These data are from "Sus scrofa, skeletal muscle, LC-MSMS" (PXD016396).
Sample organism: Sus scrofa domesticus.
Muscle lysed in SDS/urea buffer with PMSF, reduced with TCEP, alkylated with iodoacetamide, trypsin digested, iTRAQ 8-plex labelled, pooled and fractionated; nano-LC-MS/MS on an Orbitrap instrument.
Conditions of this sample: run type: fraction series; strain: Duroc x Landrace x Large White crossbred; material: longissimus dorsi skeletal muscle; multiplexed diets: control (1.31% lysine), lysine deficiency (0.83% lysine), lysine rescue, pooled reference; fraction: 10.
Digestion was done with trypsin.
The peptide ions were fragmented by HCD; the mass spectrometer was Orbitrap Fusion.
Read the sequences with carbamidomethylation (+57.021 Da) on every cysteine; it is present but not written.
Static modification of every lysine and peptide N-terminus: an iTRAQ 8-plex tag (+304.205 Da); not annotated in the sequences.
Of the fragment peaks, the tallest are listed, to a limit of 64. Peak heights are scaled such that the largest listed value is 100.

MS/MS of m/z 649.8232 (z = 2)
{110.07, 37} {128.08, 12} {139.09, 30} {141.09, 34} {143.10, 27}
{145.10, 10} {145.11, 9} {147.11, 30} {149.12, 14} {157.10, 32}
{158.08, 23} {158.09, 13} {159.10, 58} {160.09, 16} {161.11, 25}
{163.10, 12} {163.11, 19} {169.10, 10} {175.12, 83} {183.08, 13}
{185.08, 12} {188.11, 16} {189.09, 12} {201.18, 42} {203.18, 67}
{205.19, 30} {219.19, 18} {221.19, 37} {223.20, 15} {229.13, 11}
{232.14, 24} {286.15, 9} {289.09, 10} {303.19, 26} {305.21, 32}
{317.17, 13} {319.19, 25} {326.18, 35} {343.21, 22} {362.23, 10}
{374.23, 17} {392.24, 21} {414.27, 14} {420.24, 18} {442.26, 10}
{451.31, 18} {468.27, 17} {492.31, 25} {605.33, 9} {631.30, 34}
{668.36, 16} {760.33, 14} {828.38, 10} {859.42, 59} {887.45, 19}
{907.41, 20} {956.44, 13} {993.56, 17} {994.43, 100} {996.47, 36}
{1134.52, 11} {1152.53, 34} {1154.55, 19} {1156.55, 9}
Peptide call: SFECQPAR
How sure: 0.99
Elemental formula: C48[13C]7H87N16[15N]O17S | Precursor mass error: -5.6 ppm | Share of listed intensity explained: 18% | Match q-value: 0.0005 | Observed mass: 1297.632 Da | Termini: one end was not made by the enzyme | Residues whose order the peaks leave open: P6-A7
Annotated peaks: y1-NH3 at 158.09, y1 at 175.12, y2-NH3 at 229.13, y3-NH3 at 326.18, y3 at 343.21, y5 at 631.30, b3 at 668.36, y6 at 760.33, b4 at 828.38, y7 at 907.41, b5 at 956.44